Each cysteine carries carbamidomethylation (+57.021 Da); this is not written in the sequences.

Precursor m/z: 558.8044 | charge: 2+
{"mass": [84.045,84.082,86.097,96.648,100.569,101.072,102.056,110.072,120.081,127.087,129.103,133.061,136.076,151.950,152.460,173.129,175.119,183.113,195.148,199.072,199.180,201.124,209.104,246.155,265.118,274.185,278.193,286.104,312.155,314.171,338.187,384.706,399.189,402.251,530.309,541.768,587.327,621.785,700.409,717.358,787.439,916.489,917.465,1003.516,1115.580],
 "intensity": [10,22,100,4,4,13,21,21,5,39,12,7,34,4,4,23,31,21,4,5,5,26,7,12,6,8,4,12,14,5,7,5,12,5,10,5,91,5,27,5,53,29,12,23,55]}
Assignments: 175.12 is y1; 274.19 is y2; 402.25 is y3; 530.31 is y4; 587.33 is y5; 700.41 is y6; 787.44 is y7; 916.49 is y8; 1003.52 is y9; 201.12 is b2; 183.11 is b2-H2O; 312.16 is b3-H2O; 399.19 is b4-H2O; 173.13 is a2; 84.05 is immonium E-H2O; 86.10 is immonium L/I; 101.07 is immonium Q; 102.06 is immonium E
Putative IDs:
- LSESIGQQVR - 99%
Formula: C46H81N15O17 | Precursor mass error: +0.7 ppm | Bonds covered: 9 of 9 | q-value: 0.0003 | Neutral mass: 1115.594 Da

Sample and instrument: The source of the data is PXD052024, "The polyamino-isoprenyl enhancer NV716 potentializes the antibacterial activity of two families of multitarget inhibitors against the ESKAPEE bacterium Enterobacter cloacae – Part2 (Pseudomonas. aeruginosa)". Biological source: Pseudomonas aeruginosa BWHPSA046. Conditions of this sample: strain: PAO1; material: total cell lysate; extract: streptavidin enrichment of desthiobiotin-clicked proteins. The digestion used trypsin. The measurements were made on Q Exactive Plus. Fragments with a clear isotope pattern were recalculated as singly charged ions.